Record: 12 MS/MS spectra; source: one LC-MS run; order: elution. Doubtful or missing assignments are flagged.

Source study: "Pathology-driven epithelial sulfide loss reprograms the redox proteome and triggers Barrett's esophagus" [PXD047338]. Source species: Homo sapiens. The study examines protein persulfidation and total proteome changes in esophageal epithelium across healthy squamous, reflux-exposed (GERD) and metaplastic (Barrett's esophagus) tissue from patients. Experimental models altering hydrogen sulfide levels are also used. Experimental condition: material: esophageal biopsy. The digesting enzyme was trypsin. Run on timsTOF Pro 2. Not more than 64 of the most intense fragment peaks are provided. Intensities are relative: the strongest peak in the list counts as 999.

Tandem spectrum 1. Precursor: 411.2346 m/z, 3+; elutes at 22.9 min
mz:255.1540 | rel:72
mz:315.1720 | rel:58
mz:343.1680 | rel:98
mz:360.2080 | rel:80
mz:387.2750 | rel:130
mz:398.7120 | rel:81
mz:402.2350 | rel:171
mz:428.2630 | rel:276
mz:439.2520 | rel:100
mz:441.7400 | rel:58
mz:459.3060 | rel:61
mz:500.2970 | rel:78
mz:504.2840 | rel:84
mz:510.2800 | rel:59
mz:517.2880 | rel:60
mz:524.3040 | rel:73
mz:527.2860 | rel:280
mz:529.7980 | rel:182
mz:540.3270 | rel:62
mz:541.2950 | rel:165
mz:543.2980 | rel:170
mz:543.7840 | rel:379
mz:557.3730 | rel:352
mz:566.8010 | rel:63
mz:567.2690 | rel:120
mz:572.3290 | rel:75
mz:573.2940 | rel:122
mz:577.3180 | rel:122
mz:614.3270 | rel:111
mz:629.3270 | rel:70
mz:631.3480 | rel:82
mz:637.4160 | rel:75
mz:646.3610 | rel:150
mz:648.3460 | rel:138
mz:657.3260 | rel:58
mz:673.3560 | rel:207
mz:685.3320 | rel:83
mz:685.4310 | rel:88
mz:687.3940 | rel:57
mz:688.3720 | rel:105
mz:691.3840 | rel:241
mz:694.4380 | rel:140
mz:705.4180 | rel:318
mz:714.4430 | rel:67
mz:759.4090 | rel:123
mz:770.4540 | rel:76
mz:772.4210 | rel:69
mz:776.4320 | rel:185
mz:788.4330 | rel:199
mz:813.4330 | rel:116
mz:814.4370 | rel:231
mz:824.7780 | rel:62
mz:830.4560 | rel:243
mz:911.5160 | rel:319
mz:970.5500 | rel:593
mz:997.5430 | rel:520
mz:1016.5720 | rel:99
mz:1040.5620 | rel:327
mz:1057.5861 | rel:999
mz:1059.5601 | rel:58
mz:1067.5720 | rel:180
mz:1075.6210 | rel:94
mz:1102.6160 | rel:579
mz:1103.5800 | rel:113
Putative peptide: REGIAFRPASK
ID confidence: 98%
Monoisotopic mass: 1230.6833 Da
Bond coverage: 5 of 10
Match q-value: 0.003
Measured neutral mass: 1230.682 Da
Peak annotations:
y4	402.24
y6	705.42
y7	776.43
b3	343.17
b5	527.29
b7	830.46
b10++	543.30
y5-H2O	540.33
y5-NH3	541.30
y6-H2O	687.39
y6-NH3	688.37
y7-NH3	759.41
y10-H2O	1057.59
b6-NH3	657.33
b7-NH3	813.43
b10-H2O	1067.57
a3	315.17

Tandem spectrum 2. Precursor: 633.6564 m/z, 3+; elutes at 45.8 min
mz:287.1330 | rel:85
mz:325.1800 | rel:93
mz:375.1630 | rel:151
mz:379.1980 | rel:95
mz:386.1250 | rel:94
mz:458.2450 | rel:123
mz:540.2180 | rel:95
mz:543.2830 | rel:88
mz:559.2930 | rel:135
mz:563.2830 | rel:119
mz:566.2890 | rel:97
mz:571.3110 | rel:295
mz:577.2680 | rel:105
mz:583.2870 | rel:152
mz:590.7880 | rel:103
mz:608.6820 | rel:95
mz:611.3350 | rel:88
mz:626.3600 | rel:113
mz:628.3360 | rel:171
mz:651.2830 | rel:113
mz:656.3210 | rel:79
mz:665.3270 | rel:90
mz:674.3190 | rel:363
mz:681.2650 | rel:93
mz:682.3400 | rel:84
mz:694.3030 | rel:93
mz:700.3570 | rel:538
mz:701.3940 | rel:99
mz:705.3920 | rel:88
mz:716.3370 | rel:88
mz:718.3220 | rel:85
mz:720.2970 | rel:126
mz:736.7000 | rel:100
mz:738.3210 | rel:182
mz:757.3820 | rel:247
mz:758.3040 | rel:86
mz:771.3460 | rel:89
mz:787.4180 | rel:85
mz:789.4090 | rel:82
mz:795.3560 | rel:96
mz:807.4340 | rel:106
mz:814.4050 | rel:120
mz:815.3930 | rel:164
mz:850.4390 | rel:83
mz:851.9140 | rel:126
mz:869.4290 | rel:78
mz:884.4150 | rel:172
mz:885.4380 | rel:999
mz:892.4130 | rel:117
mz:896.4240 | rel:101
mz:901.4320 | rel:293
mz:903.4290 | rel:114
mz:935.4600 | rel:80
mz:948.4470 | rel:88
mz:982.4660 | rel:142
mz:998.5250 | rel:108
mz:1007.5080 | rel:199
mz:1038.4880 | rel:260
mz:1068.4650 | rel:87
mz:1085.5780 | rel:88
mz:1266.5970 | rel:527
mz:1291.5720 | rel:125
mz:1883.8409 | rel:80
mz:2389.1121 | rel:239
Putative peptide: KATQQAEQLSNELAT(-h2o)ER
ID confidence: 30%
Other possibilities: KATQQAEQLSNELATE(-h2o)R (prob. 5%)
Measured neutral mass: 1897.947 Da
Peak annotations (top candidate):
y5	571.31
y6	700.36
y7	814.41
y8	901.43
b6	628.34
b7	757.38
b7++	379.20
b8	885.44
b9	998.53
b10	1085.58
b10++	543.28
y2-NH3	287.13
y6-H2O	682.34
y8-NH3	884.42
y10-NH3++	563.28
b12-NH3++	656.32
b15-H2O++	789.41

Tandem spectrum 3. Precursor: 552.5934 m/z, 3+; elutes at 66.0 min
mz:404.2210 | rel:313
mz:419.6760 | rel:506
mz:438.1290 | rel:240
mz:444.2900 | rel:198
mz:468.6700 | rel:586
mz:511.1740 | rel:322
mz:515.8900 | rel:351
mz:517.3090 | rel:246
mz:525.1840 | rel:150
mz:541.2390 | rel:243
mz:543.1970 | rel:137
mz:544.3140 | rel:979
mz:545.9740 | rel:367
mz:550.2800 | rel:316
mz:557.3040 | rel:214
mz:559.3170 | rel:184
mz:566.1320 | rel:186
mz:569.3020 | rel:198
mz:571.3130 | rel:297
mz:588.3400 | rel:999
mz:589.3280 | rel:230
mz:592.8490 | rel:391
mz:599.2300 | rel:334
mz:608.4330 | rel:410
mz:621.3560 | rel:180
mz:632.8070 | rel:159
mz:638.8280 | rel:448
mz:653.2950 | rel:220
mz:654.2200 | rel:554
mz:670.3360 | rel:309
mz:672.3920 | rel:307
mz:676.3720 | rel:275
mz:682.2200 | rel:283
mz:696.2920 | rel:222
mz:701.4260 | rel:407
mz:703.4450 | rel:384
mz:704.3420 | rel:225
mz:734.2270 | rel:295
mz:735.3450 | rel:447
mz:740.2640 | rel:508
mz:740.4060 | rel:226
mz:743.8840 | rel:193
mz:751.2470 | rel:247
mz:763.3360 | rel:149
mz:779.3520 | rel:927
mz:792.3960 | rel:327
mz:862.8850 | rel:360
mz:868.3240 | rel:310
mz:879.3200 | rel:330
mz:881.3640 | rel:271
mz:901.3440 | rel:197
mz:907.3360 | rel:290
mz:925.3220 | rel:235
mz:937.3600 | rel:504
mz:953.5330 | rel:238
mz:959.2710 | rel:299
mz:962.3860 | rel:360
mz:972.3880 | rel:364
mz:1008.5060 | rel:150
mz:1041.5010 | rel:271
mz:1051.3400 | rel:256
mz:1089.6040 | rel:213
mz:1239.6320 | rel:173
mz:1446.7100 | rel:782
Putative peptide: SVEDAQDVSLALTQR with an aluminium ion in place of three protons (+23.958 Da); the site is not settled
ID confidence: 90%
Measured neutral mass: 1654.758 Da
Peak annotations:
y3	404.22
y4	517.31
y5	588.34
y6	701.43
y13++	735.35
b6	654.22
b8	868.32
y5-NH3	571.31
y10-NH3++	557.30
b7-H2O	751.25
b9-H2O	937.36

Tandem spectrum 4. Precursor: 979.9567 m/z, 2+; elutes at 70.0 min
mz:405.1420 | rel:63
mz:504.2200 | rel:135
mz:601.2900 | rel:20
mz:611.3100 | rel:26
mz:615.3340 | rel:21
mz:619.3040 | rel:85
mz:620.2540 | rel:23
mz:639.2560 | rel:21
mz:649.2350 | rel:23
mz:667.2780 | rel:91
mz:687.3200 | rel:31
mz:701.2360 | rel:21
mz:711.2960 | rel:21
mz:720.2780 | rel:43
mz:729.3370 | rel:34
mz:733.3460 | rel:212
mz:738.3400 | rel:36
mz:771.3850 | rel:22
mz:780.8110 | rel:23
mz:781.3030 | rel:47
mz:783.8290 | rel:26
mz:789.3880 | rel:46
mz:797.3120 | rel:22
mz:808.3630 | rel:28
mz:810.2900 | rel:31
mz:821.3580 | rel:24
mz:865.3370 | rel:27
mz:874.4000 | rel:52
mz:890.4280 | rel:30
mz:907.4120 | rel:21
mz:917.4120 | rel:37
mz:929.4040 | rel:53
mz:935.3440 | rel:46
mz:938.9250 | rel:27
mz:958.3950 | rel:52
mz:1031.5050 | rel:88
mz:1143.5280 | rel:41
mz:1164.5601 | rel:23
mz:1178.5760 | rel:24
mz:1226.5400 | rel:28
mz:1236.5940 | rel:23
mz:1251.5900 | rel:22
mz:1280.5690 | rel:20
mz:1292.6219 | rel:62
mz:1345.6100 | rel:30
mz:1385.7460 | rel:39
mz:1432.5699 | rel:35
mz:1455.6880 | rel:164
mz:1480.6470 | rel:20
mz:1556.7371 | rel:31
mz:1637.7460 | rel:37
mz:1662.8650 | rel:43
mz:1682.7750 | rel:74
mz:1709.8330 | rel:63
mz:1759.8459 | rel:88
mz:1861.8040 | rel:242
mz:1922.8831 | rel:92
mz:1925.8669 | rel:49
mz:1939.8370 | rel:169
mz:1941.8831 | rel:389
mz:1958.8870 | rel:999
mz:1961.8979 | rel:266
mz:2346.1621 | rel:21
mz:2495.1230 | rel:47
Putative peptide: M(ox)QEVYNFNAINN(deam)SEIR
ID confidence: 35%
Measured neutral mass: 1957.899 Da
Peak annotations:
y5	619.30
y6	733.35
y9	1031.51
y10	1178.58
y11	1292.62
y12	1455.69
b3	405.14
b4	504.22
b5	667.28
b6	781.30
b10	1226.54
y5-H2O	601.29
p	1958.89

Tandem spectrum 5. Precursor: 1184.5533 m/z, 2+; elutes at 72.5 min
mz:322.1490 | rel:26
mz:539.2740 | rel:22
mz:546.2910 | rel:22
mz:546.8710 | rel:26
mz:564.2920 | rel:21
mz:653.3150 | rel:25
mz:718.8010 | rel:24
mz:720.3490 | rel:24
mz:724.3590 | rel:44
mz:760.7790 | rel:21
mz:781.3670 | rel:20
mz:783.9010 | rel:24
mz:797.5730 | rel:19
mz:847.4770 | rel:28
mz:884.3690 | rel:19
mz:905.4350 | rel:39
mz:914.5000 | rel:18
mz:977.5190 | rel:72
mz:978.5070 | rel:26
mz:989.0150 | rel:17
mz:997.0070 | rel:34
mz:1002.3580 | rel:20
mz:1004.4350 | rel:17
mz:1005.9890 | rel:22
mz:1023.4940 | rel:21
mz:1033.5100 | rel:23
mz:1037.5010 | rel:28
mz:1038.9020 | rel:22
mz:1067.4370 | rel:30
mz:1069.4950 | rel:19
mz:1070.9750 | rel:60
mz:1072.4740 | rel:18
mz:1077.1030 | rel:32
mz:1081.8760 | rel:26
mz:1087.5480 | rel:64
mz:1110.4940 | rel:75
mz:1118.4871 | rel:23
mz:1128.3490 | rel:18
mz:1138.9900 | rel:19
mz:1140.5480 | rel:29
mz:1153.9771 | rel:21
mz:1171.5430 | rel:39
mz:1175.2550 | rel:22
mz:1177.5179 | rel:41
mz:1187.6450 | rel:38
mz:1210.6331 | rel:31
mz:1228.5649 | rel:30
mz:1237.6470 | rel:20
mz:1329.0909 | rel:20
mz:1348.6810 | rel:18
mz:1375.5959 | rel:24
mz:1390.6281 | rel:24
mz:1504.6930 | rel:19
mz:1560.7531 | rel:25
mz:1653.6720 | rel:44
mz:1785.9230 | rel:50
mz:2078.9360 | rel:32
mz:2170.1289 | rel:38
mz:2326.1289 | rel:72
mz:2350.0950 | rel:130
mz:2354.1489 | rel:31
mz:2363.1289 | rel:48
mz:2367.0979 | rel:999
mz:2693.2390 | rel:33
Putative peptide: IIM(ox)TSSASGIYGN(deam)FGQANYSAAK
ID confidence: 40%
Other possibilities: IIM(ox)TSSASGIYGNFGQANYSAAK at M+1 (prob. 30%); IIM(ox)TSSASGIYGNFGQ(deam)ANYSAAK (prob. 15%)
Measured neutral mass: 2367.092 Da
Peak annotations (top candidate):
y5	539.27
y6	653.32
y7	724.36
y11	1171.54
y12	1228.56
y14	1504.69
y15++	781.37
b7	720.35
b11	1140.55

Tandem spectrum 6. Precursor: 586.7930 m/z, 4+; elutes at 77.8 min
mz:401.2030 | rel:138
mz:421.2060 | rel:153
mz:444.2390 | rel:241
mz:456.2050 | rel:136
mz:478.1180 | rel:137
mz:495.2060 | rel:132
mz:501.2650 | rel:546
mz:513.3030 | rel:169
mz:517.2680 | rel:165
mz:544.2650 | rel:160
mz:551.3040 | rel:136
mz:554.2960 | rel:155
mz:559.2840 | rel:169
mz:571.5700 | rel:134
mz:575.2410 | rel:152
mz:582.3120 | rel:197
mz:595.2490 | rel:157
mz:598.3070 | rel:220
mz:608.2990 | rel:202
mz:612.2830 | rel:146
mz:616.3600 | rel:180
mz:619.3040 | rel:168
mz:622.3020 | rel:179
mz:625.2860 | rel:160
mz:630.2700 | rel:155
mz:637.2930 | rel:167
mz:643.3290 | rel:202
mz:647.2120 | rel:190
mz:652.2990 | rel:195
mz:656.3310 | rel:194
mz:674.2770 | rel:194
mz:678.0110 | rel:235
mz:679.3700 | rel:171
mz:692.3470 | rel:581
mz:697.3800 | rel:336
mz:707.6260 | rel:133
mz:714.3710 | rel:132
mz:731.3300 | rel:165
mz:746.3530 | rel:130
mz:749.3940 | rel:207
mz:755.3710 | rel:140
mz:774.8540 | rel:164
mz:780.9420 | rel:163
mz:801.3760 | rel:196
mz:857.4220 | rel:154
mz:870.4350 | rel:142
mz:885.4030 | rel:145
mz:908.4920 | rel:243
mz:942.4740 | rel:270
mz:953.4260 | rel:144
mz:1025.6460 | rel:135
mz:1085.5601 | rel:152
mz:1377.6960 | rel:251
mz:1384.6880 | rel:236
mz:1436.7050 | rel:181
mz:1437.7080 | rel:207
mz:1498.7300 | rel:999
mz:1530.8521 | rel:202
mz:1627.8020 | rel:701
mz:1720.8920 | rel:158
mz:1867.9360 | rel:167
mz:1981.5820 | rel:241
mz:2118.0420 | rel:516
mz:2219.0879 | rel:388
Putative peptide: IKGDVPSVGLEGPDVDLQGPEAK and an aluminium ion in place of three protons (+23.958 Da), position not fixed by the fragments
ID confidence: 40%
Measured neutral mass: 2343.143 Da
Peak annotations:
y4	444.24
y5	501.27
y8	857.42
y12++	625.29
y14++	746.35
y15++	774.85
b5	513.30
b7	697.38
b7-H2O	679.37

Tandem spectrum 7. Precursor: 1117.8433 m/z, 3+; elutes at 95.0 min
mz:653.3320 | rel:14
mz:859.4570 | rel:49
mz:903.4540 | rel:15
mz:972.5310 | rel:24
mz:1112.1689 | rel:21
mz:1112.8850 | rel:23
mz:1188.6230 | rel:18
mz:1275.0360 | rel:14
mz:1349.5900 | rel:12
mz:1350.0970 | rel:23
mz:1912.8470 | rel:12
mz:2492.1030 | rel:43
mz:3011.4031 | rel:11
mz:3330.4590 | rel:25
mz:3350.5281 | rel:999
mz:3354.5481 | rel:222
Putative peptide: EVDPLVYNM(ox)SHEDPGNVSYSEIGGLSEQIR at M+1
ID confidence: 25%
Other possibilities: EVDPLVYN(deam)M(ox)SHEDPGNVSYSEIGGLSEQIR (prob. 25%)
Measured neutral mass: 3350.508 Da (M+1 peak)
Peak annotations (top candidate):
y8	859.46
y9	972.53
y11	1188.62
y17++	903.45
y24++	1349.59
b17	1912.85
b22	2492.10
b23++	1275.04
p	3350.53
y24++ 13C	1350.10

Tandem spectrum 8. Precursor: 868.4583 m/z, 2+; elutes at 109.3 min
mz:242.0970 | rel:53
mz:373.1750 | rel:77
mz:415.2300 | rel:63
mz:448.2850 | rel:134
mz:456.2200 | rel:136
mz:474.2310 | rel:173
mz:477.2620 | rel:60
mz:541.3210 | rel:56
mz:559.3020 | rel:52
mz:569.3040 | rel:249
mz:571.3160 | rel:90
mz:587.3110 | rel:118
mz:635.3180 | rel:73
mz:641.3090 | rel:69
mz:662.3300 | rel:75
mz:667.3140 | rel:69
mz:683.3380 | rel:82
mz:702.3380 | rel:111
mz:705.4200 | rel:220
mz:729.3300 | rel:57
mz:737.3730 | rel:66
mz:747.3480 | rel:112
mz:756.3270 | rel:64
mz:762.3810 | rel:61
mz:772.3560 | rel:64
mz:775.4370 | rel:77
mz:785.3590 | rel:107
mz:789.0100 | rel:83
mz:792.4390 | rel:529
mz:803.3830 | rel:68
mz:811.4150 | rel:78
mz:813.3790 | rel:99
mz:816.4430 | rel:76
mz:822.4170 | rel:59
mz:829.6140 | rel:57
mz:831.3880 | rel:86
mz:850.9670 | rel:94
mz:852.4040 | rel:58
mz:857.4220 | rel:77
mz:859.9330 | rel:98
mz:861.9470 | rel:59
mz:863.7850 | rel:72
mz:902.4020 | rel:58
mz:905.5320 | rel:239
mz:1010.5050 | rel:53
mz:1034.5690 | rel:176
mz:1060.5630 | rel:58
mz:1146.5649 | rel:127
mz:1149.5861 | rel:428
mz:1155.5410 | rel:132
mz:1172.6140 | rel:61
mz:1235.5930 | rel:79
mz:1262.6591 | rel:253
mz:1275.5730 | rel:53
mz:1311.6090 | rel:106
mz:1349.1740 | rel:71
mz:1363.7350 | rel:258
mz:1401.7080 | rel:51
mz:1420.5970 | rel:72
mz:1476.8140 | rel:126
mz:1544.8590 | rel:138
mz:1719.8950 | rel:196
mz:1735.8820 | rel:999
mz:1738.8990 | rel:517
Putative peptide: GW(ox)ITIDEISGSIITSK
ID confidence: 75%
Measured neutral mass: 1734.902 Da
Peak annotations:
y4	448.29
y7	705.42
y8	792.44
y9	905.53
y10	1034.57
y11	1149.59
y12	1262.66
y13	1363.74
y14	1476.81
b4	474.23
b5	587.31
b6	702.34
b7	831.39
b13	1401.71
b2-H2O	242.10
b4-H2O	456.22
b5-H2O	569.30
b7-H2O	813.38
a7	803.38
p-NH3++	859.93

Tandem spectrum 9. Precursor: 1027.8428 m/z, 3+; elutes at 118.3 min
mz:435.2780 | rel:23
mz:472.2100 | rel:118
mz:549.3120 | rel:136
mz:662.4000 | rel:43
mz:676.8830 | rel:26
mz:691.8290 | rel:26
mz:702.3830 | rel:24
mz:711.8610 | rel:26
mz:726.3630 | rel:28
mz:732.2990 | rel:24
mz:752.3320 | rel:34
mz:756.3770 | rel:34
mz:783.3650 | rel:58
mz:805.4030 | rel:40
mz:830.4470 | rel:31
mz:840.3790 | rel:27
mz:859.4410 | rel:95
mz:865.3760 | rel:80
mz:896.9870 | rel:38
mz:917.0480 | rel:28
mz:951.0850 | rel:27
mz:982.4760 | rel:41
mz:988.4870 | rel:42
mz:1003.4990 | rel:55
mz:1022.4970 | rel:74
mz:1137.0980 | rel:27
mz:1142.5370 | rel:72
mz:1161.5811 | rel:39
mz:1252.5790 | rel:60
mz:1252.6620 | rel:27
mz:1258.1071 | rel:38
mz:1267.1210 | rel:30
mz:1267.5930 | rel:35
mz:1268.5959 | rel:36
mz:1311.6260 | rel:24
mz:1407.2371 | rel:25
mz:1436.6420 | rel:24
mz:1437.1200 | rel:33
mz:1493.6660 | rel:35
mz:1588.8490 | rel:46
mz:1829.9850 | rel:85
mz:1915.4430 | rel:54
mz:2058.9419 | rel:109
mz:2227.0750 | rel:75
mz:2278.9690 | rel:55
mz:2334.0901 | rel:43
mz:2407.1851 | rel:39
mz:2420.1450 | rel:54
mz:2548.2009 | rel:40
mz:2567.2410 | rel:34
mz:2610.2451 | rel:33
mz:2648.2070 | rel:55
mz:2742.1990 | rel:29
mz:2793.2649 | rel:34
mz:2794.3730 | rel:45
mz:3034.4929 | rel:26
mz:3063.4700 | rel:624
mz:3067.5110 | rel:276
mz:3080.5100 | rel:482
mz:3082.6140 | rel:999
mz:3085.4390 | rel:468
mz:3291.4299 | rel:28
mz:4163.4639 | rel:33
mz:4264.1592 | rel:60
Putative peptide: DVDAAYM(ox)NKVELQAKAD(-h2o)TLTDEINFLR
ID confidence: 10%
Other possibilities: DVDAAYM(ox)NKVELQAKADTLTD(-h2o)EINFLR (prob. 10%); DVDAAYM(ox)NKVELQAKADT(-h2o)LTDEINFLR (prob. 5%); DVDAAYM(ox)NKVELQAKADTLT(-h2o)DEINFLR (prob. 5%)
Measured neutral mass: 3080.507 Da
Peak annotations (top candidate):
y3	435.28
y4	549.31
y5	662.40
y14	1588.85
y16	1829.99
b5	472.21
b11	1252.58
b13	1493.67
b22	2420.15
b23++	1267.12
b25	2794.37
b23-H2O++	1258.11

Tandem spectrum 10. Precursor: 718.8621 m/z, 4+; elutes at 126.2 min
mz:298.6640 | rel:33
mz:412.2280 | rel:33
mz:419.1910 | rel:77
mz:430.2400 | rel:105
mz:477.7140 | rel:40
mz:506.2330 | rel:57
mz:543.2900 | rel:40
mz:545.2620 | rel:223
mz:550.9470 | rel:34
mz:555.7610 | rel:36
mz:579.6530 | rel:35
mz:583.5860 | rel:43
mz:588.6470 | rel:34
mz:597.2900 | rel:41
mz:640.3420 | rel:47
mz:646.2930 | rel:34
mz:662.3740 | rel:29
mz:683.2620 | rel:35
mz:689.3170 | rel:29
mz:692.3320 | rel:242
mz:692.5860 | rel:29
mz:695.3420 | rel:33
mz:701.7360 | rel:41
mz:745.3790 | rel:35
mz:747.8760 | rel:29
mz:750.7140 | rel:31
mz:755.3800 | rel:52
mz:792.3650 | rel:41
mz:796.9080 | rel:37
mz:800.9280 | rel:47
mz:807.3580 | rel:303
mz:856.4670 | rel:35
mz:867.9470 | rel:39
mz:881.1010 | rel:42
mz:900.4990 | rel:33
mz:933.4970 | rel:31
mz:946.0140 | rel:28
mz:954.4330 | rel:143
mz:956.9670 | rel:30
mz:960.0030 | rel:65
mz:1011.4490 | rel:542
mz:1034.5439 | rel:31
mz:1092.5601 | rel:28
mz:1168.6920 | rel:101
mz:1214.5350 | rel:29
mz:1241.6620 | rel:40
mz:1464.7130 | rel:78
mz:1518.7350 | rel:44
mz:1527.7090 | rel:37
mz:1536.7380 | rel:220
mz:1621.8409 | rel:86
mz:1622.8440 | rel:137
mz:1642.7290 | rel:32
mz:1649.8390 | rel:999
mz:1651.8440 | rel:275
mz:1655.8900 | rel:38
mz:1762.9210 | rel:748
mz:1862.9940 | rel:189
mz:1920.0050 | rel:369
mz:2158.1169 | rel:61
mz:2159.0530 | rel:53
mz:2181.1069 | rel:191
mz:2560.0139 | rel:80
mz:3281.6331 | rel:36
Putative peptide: YTQSNGR(cit)RPFGISALIVGFDFDGTPR
ID confidence: 45%
Other possibilities: YTQSNGRR(cit)PFGISALIVGFDFDGTPR (prob. 25%); YTQSN(deam)GRRPFGISALIVGFDFDGTPR (prob. 15%)
Measured neutral mass: 2871.419 Da
Peak annotations (top candidate):
y4	430.24
y5	545.26
y6	692.33
y7	807.36
y8	954.43
y8++	477.71
y9	1011.45
y9++	506.23
y10++	555.76
y14++	747.88
b14	1536.74
b15	1649.84
b16	1762.92
b18++	960.00
b18+++	640.34
b20	2181.11
y4-H2O	412.23
b14-H2O	1518.74
a15	1621.84
internal-VGFD	419.19
a15 13C	1622.84

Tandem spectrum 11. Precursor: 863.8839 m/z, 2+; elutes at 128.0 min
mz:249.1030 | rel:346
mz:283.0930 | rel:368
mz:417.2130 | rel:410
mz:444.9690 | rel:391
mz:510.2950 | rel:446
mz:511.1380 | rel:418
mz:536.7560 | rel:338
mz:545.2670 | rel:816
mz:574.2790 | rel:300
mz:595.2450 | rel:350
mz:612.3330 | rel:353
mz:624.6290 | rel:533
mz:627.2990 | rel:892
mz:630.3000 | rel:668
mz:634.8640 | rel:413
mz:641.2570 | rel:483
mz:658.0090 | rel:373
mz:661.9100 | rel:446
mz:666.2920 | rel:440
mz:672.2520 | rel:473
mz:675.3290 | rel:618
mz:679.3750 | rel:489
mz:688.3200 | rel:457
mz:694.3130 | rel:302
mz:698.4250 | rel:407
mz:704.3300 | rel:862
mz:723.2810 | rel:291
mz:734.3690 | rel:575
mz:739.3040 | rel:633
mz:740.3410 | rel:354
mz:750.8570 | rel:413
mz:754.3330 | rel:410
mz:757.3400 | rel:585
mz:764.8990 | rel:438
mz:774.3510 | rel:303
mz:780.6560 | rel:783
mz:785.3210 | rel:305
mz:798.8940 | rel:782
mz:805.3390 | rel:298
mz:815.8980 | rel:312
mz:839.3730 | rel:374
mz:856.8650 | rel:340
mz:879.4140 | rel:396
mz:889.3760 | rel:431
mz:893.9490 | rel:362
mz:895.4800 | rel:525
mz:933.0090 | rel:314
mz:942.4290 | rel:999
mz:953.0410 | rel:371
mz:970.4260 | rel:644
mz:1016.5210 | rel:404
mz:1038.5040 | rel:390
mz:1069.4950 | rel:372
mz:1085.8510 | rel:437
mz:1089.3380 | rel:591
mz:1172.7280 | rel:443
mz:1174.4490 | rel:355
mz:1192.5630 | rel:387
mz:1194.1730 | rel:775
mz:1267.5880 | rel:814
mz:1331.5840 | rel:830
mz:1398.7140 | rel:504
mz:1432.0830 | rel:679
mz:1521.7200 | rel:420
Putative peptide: NNSNDIVNAIM(ox)ELTM(diox)
ID confidence: 35%
Measured neutral mass: 1725.753 Da
Peak annotations:
y2	283.09
y5	672.25
y8	970.43
y9	1069.50
b7	757.34
b9	942.43
b12	1331.58
b6-NH3	641.26
b10-NH3	1038.50
b12-CH4SO	1267.59

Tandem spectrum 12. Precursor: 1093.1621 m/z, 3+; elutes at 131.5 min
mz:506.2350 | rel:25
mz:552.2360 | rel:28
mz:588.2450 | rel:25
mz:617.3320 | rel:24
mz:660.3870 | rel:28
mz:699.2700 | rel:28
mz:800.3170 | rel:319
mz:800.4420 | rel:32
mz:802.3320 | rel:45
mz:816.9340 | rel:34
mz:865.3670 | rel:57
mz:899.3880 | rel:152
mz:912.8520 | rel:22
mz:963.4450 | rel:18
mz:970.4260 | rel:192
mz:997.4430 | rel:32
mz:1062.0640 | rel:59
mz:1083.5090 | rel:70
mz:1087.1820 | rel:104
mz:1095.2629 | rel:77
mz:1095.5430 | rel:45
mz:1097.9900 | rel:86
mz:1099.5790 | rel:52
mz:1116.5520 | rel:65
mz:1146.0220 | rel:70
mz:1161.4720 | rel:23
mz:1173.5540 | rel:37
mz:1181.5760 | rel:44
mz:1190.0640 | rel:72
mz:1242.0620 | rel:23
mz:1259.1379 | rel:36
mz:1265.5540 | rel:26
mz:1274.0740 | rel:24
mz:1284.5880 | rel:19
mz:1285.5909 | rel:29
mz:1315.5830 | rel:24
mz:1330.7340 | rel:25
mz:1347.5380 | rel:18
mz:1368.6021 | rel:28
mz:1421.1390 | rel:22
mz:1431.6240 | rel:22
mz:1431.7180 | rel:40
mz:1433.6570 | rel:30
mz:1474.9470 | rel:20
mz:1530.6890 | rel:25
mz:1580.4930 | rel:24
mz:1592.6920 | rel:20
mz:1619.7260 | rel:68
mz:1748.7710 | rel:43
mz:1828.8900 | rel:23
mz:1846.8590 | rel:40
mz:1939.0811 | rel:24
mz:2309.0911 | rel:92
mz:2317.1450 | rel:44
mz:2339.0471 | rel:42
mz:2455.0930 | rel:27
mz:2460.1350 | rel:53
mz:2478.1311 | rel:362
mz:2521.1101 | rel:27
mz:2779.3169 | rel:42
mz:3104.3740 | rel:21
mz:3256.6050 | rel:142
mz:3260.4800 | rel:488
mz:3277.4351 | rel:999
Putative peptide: KMDLIDLEDETIDAEVM(diox)NSLAVTM(ox)DDFR
ID confidence: 40%
Measured neutral mass: 3276.464 Da
Peak annotations:
y4	552.24
y5	699.27
y6	800.32
y7	899.39
y8	970.43
y9	1083.51
y11	1284.59
b17++	997.44
b19++	1097.99
b21++	1190.06
b22	2478.13
b25++	1421.14
y15-NH3++	865.37
b11-H2O	1285.59
b20-NH3++	1146.02
b22-H2O	2460.14
p-H2O+++	1087.18